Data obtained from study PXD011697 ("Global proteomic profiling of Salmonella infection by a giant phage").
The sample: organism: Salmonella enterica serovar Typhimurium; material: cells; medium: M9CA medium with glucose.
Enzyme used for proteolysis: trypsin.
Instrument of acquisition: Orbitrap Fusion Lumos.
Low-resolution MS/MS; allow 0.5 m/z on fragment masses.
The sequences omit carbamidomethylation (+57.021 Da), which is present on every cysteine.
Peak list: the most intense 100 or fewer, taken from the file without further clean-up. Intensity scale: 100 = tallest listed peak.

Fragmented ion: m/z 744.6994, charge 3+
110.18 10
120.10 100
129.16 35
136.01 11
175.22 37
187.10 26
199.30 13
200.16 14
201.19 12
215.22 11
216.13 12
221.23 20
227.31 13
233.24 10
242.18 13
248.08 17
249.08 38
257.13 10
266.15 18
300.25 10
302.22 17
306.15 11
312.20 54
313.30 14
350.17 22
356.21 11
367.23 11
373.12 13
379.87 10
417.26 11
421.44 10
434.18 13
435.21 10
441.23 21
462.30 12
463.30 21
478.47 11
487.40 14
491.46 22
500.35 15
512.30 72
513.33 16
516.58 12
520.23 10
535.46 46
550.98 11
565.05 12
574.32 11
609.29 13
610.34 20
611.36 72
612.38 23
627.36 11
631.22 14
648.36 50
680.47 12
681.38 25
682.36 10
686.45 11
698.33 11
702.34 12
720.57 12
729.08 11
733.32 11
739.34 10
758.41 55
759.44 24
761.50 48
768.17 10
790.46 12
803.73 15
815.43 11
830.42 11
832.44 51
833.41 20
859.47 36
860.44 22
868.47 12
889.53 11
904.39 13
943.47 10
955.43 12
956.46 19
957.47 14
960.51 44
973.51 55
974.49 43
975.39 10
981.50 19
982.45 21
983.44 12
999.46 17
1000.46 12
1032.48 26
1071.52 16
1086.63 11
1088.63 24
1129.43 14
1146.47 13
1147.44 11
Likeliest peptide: QHTLFAGEDFLNTFVAEHR
Certainty: 99%
Theoretical neutral mass: 2231.0760 Da; Error: +0.2 ppm; Intensity explained: 50%; Bond coverage: 15 of 18; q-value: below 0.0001; Measured neutral mass: 2231.076 Da; Residues the ladder does not order: Q1-H2, L4-F5, E8-D9
Explained peaks: {"110.18": "imm(H)", "120.10": "imm(F)", "175.22": "y1", "249.08": "b2-NH3", "266.15": "b2", "312.20": "y2", "350.17": "b3-NH3 or b6²⁺", "367.23": "b3", "379.87": "y6²⁺", "441.23": "y3", "462.30": "b4-H2O", "463.30": "b4-NH3", "500.35": "b9²⁺", "512.30": "y4", "513.33": "y4 13C", "610.34": "b5-NH3", "611.36": "y5", "612.38": "y5 13C", "627.36": "b5", "681.38": "b6-NH3", "682.36": "b6-NH3 13C", "698.33": "b6", "739.34": "y12²⁺", "758.41": "y6", "759.44": "y6 13C", "768.17": "y13²⁺", "859.47": "y7", "860.44": "y7 13C", "956.46": "y8-NH3", "957.47": "y8-NH3 13C", "973.51": "y8", "974.49": "y8 13C", "981.50": "b9-H2O", "999.46": "b9", "1000.46": "b9 13C", "1086.63": "y9", "1146.47": "b10", "1147.44": "b10 13C"}